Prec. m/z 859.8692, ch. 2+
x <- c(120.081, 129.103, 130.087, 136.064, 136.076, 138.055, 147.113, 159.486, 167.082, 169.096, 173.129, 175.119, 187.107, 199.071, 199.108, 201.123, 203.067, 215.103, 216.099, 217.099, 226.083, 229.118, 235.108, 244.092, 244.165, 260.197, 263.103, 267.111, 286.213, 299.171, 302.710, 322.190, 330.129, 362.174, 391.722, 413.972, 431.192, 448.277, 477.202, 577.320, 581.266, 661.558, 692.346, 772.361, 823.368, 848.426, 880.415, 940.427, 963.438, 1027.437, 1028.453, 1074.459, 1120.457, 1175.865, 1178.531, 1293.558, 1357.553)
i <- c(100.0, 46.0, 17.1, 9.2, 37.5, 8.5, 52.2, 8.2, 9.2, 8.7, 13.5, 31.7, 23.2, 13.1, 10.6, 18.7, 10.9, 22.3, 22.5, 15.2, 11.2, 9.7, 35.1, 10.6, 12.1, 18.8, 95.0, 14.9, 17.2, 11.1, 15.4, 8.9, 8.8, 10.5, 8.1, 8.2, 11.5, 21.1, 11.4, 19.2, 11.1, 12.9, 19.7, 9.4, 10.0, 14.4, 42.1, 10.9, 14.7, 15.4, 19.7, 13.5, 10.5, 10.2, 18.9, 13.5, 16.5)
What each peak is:
* 147.113 = y1 +K
* 260.197 = y2 +L
* 448.277 = y4 +ST
* 577.320 = y5 +E
* 692.346 = y6 +D
* 880.415 = y8 +GM
* 1027.437 = y9 +M(ox)
* 1357.553 = y12 +DSQ
* 263.103 = b2 +FD
* 362.174 = b3 +V
* 477.202 = b4 +D
* 129.103 = y1-H2O
* 130.087 = y1-NH3
* 1178.531 = y11-CH4SO
* 1293.558 = y12-CH4SO
* 235.108 = a2
* 187.107 = internal-DV-CO
* 203.067 = internal-DS
* 215.103 = internal-DV
* 216.099 = internal-SQ
* 330.129 = internal-DVD
* 120.081 = immonium F
Shortlist:
1. FDVDSQM(ox)GMDESTLK	99%
Modifications: oxidation on M7
Precursor error: +3.7 ppm
Backbone bonds with an ion: 10 of 14
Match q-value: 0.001
Protein: Histone RNA hairpin-binding protein (cdl-1, Q09599)
Location: 334-348
Order not shown by the fragments: F1-D2, S5-Q6, G8-M9, S12-T13

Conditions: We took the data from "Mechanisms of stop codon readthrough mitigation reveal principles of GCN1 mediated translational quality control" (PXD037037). The study covers Caenorhabditis elegans and Homo sapiens. Digest: trypsin. Tandem mass spectra were obtained on Q Exactive HF by means of HCD fragmentation.